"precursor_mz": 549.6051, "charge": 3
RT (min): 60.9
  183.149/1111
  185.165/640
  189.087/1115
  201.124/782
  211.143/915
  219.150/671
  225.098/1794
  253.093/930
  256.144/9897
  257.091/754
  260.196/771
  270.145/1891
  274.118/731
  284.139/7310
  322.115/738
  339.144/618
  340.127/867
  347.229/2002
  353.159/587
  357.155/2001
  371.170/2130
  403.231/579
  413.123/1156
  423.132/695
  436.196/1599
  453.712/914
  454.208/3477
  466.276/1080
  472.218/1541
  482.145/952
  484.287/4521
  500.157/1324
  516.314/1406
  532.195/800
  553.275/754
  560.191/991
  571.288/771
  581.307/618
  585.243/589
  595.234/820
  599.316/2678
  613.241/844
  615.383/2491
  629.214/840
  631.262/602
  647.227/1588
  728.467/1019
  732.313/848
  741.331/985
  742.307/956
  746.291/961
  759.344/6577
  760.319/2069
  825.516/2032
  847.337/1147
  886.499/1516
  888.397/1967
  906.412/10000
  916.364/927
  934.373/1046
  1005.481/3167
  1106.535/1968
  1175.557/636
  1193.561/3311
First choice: GIPWSTVFC[Carbamidomethyl]DHSLK
Estimated probability: 0.99
Modified residues: carbamidomethylation on C9 | Chemical formula: C75H111N19O21S | Cleavages seen: 9 of 13 | Organism: Leishmania mexicana | Observed mass: 1645.793 Da | Order not fixed by the main ion series: G1-W4, L13-K14
Peaks accounted for:
  183.149/1111 [unknown]
  185.165/640 [unknown]
  189.087/1115 [unknown]
  201.124/782 [unknown]
  211.143/915 [unknown]
  219.150/671 [unknown]
  225.098/1794 [unknown]
  253.093/930 [unknown]
  256.144/9897 [unknown]
  257.091/754 [unknown]
  260.196/771 [y2]
  270.145/1891 [unknown]
  274.118/731 [unknown]
  284.139/7310 [unknown]
  322.115/738 [int DHS-H2O]
  339.144/618 [unknown]
  340.127/867 [int DHS]
  347.229/2002 [y3]
  353.159/587 [unknown]
  357.155/2001 [unknown]
  371.170/2130 [y6-H2O++]
  403.231/579 [unknown]
  413.123/1156 [int C[Carbamidomethyl]DH]
  423.132/695 [int FC[Carbamidomethyl]D]
  436.196/1599 [unknown]
  453.712/914 [y7++]
  454.208/3477 [unknown]
  466.276/1080 [y4-H2O]
  472.218/1541 [int PWST]
  482.145/952 [unknown]
  484.287/4521 [y4]
  500.157/1324 [int C[Carbamidomethyl]DHS]
  516.314/1406 [unknown]
  532.195/800 [unknown]
  553.275/754 [unknown]
  560.191/991 [int FC[Carbamidomethyl]DH]
  571.288/771 [int PWSTV]
  581.307/618 [y5-H2O]
  585.243/589 [unknown]
  595.234/820 [unknown]
  599.316/2678 [y5]
  613.241/844 [unknown]
  615.383/2491 [unknown]
  629.214/840 [unknown]
  631.262/602 [unknown]
  647.227/1588 [unknown]
  728.467/1019 [unknown]
  732.313/848 [unknown]
  741.331/985 [y6-H2O]
  742.307/956 [unknown]
  746.291/961 [unknown]
  759.344/6577 [y6]
  760.319/2069 [unknown]
  825.516/2032 [unknown]
  847.337/1147 [unknown]
  886.499/1516 [unknown]
  888.397/1967 [y7-H2O]
  906.412/10000 [y7]
  916.364/927 [unknown]
  934.373/1046 [unknown]
  1005.481/3167 [y8]
  1106.535/1968 [y9]
  1175.557/636 [y10-H2O]
  1193.561/3311 [y10]

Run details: Sample organism: Leishmania mexicana MHOM/GT/2001/U1103. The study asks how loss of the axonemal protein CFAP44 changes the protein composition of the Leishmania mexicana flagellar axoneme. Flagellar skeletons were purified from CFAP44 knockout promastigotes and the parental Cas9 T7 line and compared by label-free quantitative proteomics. Sample conditions: strain: MHOM/GT/2001/U1103 Cas9 T7; material: flagellar skeletons (axonemes) of promastigotes; genotype: parental (Cas9 T7); extract: detergent- and salt-insoluble flagellar skeleton fraction. The peptides result from digestion with trypsin. Data were collected with HCD fragmentation on Q Exactive.